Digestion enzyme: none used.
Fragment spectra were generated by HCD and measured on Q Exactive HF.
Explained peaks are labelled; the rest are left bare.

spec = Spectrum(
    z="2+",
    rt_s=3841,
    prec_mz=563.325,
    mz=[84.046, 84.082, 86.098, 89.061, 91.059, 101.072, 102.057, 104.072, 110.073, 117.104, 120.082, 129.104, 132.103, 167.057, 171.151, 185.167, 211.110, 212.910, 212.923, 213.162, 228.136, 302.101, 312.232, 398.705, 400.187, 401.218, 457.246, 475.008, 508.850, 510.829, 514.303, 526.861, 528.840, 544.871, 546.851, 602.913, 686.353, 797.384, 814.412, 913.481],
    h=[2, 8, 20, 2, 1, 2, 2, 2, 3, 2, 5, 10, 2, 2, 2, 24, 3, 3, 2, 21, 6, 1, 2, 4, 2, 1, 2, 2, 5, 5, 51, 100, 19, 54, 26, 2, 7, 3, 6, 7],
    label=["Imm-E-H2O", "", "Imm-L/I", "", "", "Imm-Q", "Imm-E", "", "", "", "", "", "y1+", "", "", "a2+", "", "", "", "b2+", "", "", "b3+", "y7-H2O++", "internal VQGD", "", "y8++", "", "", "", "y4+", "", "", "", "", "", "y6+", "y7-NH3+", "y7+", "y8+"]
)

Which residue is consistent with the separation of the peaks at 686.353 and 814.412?
Here the gap is 128.059, a match for glutamine (Q) with its residue mass of 128.059.

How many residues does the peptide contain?
Peptide length = 10 residues.

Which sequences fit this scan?
LVVQGDPREL (prob. 99%)

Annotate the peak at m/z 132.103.
The signal at m/z 132.103 is annotated y1+: the last residue (L), charge 1+.

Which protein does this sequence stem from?
Sortilin-related receptor (SORL1, Q92673), residues 49 to 58.